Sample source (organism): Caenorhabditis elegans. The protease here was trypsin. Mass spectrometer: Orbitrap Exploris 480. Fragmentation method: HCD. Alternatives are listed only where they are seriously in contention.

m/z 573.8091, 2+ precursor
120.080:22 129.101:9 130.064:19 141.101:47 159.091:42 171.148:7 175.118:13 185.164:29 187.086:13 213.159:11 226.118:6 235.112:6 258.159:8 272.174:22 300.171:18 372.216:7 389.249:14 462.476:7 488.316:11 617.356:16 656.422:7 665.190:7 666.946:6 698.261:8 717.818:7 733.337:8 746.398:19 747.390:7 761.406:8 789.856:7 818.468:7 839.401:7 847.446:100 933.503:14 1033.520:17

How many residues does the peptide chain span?
It has 9 residues.

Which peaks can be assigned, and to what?
175.12 = y1; 389.25 = y3; 488.32 = y4; 617.36 = y5; 746.40 = y6; 847.45 = y7; 1033.52 = y8; 300.17 = b2; 272.17 = a2; 185.16 = internal-VL-CO; 213.16 = internal-VL; 159.09 = W immonium

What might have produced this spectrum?
LWTEEVLTR
Certainty: almost certain, 99%

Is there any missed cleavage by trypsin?
It has none.

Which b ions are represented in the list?
b2.